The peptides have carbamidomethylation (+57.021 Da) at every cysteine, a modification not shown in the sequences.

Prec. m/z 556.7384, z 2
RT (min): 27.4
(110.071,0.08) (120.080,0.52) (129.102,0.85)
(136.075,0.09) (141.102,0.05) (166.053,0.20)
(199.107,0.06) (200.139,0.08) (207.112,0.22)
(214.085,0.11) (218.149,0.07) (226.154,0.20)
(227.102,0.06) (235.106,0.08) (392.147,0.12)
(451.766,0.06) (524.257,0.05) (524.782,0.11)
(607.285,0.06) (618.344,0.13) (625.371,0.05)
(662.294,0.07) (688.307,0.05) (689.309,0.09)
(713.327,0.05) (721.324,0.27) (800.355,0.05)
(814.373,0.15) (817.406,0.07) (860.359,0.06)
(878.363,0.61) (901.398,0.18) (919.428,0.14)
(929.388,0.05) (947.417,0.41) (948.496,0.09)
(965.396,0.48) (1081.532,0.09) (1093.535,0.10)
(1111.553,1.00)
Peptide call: FSSERNPEM(ox) (high, 99%)
Mods: oxidation on M9 | Formula: C45H69N13O18S | Monoisotopic mass: 1111.4604 Da | Bonds covered: 6 of 8 | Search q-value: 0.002 | Neutral mass: 1111.462 Da | Residues whose order the peaks leave open: S3-E4, P7-E8
Peak labels: 878.363 (y7), 120.080 (F immonium), 965.396 (y8), 947.417 (b8), 721.324 (b6), 207.112 (a2), 166.053 (y1), 901.398 (y8-CH4SO), 919.428 (a8), 392.147 (y3), 235.106 (b2), 662.294 (y5), 607.285 (b5), 199.107 (int(PE-CO)), 227.102 (int(PE)), 860.359 (y7-H2O)

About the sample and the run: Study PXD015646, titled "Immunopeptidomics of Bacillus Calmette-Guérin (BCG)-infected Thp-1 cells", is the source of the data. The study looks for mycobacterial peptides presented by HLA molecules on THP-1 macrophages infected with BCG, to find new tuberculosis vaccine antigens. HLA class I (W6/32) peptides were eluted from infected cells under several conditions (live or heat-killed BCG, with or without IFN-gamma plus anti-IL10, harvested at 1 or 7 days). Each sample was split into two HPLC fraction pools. The peptides were analyzed without enzymatic digestion. Instrument | Orbitrap Fusion Lumos.